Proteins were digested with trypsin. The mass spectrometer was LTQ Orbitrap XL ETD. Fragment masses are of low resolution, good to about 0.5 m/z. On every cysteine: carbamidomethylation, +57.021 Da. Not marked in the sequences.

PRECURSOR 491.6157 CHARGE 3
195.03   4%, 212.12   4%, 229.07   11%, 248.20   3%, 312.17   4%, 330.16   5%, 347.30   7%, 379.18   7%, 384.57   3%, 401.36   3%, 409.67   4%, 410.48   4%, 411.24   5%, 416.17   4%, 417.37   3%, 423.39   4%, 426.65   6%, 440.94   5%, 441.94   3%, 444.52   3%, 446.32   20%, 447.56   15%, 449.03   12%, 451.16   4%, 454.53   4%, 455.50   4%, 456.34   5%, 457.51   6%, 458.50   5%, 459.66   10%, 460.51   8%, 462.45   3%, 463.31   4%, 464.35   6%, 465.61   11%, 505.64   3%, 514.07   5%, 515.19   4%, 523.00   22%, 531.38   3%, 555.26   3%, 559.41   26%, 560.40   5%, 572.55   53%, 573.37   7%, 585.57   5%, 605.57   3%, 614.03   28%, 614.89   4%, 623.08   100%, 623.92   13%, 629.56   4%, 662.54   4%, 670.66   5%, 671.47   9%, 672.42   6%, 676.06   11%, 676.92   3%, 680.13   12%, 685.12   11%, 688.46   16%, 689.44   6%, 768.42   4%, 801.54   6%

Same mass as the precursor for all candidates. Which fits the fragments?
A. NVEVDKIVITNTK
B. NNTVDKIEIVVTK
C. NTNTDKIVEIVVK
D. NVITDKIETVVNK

B, namely NNTVDKIEIVVTK.

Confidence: 0.99
Ion assignments: 248.20 (y2), 347.30 (y3), 446.32 (y4), 559.41 (y5), 688.46 (y6), 801.54 (y7), 465.61 (y8^2), 523.00 (y9^2), 572.55 (y10^2), 623.08 (y11^2), 680.13 (y12^2), 229.07 (b2), 330.16 (b3), 212.12 (b2-NH3), 312.17 (b3-H2O), 411.24 (b4-H2O), 560.40 (y5 isotope), 689.44 (y6 isotope)